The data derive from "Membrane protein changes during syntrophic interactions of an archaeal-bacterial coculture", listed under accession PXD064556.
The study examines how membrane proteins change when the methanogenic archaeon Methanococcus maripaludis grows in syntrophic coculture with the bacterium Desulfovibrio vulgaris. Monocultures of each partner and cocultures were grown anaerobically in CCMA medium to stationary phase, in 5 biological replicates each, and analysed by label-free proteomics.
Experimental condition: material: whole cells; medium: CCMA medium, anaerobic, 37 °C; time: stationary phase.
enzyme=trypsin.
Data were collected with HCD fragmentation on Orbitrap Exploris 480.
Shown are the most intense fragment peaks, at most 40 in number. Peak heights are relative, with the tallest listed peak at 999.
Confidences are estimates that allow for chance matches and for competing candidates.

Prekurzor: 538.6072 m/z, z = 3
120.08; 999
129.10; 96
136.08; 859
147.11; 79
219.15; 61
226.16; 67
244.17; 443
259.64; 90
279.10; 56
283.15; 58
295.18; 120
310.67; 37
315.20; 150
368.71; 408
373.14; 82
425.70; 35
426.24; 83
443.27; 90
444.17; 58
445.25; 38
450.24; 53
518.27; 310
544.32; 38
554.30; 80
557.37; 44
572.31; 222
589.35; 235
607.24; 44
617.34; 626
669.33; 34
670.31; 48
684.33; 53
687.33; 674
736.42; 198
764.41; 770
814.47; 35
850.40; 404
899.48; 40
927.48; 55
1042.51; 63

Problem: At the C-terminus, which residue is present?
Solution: Lysine, written K.

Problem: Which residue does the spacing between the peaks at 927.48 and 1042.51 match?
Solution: The distance between the peaks is 115.03, which fits the residue mass of aspartate (D), 115.03.

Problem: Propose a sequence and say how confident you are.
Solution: {"FVRDVFYDEQAPK": "99%"}

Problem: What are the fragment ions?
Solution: y1 (147.11); y2 (244.17); y3 (315.20); y4 (443.27); y5 (572.31); y6 (687.33); y7 (850.40); y7(2+) (425.70); y11(2+) (684.33); b4 (518.27); b4(2+) (259.64); b5 (617.34); b6 (764.41); b7 (927.48); b8 (1042.51); y1-H2O (129.10); y2-H2O (226.16); y4-NH3 (426.24); y5-H2O (554.30); y6-H2O (669.33); y6-NH3 (670.31); a2 (219.15); a5 (589.35); a6 (736.42); a7 (899.48); internal-YD (279.10); internal-DEQ (373.14); internal-DEQA (444.17); Imm-F (120.08); Imm-Y (136.08)

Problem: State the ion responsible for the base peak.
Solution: That peak, m/z 120.08, is Imm-F: the immonium ion of phenylalanine.

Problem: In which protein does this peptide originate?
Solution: OmpA family protein (DVU_1422, Q72C62, Nitratidesulfovibrio vulgaris), residues 227 to 239.

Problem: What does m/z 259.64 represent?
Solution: The peak at m/z 259.64 comes from b4(2+), that is, the first 4 residues (FVRD), charge 2+.

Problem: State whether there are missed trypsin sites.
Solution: Cleavage was missed after R3, for a total of 1.